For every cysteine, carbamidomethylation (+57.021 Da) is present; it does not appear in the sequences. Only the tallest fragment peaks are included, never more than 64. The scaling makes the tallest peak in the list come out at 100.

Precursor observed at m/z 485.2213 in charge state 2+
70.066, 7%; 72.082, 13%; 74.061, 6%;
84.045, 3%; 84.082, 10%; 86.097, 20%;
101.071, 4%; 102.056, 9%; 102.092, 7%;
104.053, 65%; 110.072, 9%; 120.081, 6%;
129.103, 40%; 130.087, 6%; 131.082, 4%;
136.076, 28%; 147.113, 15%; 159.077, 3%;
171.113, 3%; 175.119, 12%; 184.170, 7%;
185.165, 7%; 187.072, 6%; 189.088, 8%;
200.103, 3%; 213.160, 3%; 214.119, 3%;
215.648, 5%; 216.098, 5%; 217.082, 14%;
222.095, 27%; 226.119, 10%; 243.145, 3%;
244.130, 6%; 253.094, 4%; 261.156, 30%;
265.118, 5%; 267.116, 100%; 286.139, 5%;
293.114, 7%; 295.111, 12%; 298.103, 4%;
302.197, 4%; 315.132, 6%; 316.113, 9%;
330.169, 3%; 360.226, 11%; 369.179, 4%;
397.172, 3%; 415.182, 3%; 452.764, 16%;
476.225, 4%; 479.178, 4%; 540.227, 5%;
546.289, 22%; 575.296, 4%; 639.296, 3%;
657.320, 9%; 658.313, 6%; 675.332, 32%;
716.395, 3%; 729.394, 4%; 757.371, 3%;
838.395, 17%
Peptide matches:
1) MYEGEVNK, probability 99%
Elemental formula: C41H64N10O15S | Calculated monoisotopic mass: 968.4273 Da | Precursor error: +0.7 ppm | Cleavages seen: 6 of 7 | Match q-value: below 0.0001 | Taxon: Ectocarpus siliculosus
What each peak is:
267.116 → a2
104.053 → immonium M
129.103 → y1-H2O
675.332 → y6
261.156 → y2
136.076 → immonium Y
546.289 → y5
838.395 → y7
147.113 → y1
72.082 → immonium V
295.111 → b2
360.226 → y3
84.082 → immonium K-NH3
102.056 → immonium E
657.320 → y6-H2O
316.113 → EGE internal
293.114 → YE internal
187.072 → EG internal
130.087 → y1-NH3
244.130 → y2-NH3
286.139 → GEV internal
265.118 → YE-CO internal
298.103 → EGE-H2O internal
479.178 → YEGE internal
243.145 → y2-H2O
84.045 → immonium E-H2O
214.119 → VN internal
159.077 → EG-CO internal
415.182 → EGEV internal

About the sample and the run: The sample was obtained from Ectocarpus siliculosus. Sample conditions: strain: Ec32; material: histones from isolated nuclei; extract: acid-extracted histones, SDS-PAGE gel band, protease digest. The peptides come from proteins digested with trypsin. Precursors were fragmented using HCD; instrument: Q Exactive HF-X.